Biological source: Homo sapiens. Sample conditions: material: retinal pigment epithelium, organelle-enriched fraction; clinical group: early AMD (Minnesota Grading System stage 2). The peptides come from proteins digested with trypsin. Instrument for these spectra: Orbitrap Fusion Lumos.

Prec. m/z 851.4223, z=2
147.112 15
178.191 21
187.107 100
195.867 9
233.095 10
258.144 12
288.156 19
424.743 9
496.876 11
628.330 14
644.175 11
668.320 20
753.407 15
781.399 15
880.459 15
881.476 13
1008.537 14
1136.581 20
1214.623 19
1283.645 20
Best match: FPSAQHLVQAGFMTPA - 0.99
Modified residues: none | Elemental formula: C78H116N20O21S | Theoretical neutral mass: 1700.8345 Da | Mass error: -2.6 ppm | Backbone bonds with an ion: 8 of 15 | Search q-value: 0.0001 | Protein's organism: Homo sapiens | Termini: one end was not made by the enzyme
Ion assignments:
187.11 y2
233.10 internal MT
288.16 y3
668.32 b6
753.41 a7
781.40 b7
880.46 b8
1008.54 b9
1136.58 b11
1283.65 b12